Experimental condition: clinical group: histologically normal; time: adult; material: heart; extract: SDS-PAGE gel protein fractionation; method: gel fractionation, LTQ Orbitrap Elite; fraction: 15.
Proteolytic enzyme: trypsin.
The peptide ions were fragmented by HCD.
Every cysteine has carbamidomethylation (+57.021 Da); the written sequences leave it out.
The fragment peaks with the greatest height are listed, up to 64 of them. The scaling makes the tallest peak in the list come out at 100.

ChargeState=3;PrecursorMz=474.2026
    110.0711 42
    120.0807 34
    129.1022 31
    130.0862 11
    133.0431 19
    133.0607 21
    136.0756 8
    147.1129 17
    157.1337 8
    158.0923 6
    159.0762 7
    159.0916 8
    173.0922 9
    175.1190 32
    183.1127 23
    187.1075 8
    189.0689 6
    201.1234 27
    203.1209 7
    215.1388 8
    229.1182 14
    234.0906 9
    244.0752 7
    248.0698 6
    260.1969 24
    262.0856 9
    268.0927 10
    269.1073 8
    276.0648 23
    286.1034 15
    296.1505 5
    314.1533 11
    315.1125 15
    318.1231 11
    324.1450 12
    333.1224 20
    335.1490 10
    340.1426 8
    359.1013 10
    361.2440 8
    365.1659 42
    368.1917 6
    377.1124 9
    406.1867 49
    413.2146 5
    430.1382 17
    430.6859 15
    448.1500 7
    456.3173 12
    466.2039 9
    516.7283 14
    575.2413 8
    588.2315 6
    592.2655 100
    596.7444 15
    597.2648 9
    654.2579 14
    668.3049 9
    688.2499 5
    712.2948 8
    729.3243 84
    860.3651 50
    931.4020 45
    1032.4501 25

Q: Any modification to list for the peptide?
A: None to report.

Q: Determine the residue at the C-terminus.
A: It is arginine (R).

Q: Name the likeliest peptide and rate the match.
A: LDCTAMHWACR
Estimated probability: 0.99

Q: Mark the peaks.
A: 175.12 is y1, 335.15 is y2, 406.19 is y3, 592.27 is y4, 729.32 is y5, 365.17 is y5(2+), 860.37 is y6, 430.69 is y6(2+), 931.40 is y7, 466.20 is y7(2+), 1032.45 is y8, 516.73 is y8(2+), 596.74 is y9(2+), 654.26 is y10(2+), 229.12 is b2, 158.09 is y1-17, 318.12 is y2-17, 575.24 is y4-17, 712.29 is y5-17, 588.23 is y9-17(2+), 201.12 is a2, 173.09 is int. TA, 234.09 is int. CT-28, 244.08 is int. CT-18, 248.07 is int. DC-28, 262.09 is int. CT, 269.11 is int. MH, 276.06 is int. DC, 296.15 is int. HW-28, 315.11 is int. CTA-18, 324.15 is int. HW, 333.12 is int. CTA, 340.14 is int. AMH, 359.10 is int. DCT-18, 377.11 is int. DCT, 448.15 is int. DCTA, 110.07 is immonium H, 133.04 is immonium C(cam), 159.09 is immonium W

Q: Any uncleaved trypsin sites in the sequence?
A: Missed sites: 0.

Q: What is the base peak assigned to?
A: The peak at m/z 592.2655 is the ion y4, which here means the last 4 residues (WACR), charge 1+.

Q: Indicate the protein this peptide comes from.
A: Ankyrin repeat domain-containing protein 2 (ANKRD2, Q9GZV1), residues 213 to 223.